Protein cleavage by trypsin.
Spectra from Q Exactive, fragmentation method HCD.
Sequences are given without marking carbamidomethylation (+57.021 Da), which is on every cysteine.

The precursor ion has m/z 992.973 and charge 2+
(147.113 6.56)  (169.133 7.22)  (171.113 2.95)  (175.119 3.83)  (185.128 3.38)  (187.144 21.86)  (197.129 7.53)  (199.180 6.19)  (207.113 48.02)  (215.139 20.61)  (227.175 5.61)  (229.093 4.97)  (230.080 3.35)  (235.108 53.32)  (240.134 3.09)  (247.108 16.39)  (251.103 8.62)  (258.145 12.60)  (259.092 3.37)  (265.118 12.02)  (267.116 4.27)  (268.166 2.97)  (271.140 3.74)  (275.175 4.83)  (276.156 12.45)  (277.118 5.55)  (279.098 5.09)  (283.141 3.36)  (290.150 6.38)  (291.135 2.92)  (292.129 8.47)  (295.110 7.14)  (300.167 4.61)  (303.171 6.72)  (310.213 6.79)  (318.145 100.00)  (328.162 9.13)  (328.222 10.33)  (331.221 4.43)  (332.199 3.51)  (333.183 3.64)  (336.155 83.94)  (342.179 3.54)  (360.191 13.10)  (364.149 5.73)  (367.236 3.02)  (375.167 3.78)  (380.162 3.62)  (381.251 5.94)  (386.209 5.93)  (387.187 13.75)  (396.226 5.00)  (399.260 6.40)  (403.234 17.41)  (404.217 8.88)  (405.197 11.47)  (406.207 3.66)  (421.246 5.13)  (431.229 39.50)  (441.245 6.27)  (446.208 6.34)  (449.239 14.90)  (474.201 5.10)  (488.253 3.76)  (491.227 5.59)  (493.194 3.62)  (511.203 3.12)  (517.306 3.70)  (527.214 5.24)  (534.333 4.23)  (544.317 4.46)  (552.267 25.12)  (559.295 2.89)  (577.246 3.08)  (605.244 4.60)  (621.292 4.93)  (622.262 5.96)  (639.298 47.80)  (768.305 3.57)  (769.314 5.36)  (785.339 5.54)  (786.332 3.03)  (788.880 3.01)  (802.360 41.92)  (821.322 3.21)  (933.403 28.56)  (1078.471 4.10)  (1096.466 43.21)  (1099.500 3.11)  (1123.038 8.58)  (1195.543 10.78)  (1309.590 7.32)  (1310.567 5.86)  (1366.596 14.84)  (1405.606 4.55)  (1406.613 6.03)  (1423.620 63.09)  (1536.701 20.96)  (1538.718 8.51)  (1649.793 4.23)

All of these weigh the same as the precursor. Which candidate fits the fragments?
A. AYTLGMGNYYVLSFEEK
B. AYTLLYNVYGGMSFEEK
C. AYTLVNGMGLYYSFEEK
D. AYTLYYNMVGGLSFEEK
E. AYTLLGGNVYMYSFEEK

Option: E; peptide: AYTLLGGNVYMYSFEEK.

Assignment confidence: 99%
Explained peaks: y1 = 147.113, LG internal = 171.113, TL-CO internal = 187.144, TL-H2O internal = 197.129, LL-CO internal = 199.180, a2 = 207.113, TL internal = 215.139, LL internal = 227.175, GGN internal = 229.093, b2 = 235.108, YT-H2O internal = 247.108, YS internal = 251.103, y2-H2O = 258.145, EE internal = 259.092, YT internal = 265.118, YM-CO internal = 267.116, GNV internal = 271.140, y2 = 276.156, FE internal = 277.118, YM internal = 295.110, TLL-H2O internal = 310.213, b3-H2O = 318.145, GGNV internal = 328.162, TLL internal = 328.222, b3 = 336.155, LGGN internal = 342.179, SFE internal = 364.149, y3-H2O = 387.187, y3 = 405.197, a4 = 421.246, b4-H2O = 431.229, b4 = 449.239, SFEE internal = 493.194, YSFE internal = 527.214, b5-H2O = 544.317, y4 = 552.267, y5-H2O = 621.292, y5 = 639.298, y6-NH3 = 785.339, y6 = 802.360, y7 = 933.403, y8 = 1096.466, y9 = 1195.543, y11 = 1366.596, y12-H2O = 1405.606, y12-H2O isotope = 1406.613, y12 = 1423.620, y13 = 1536.701, y14 = 1649.793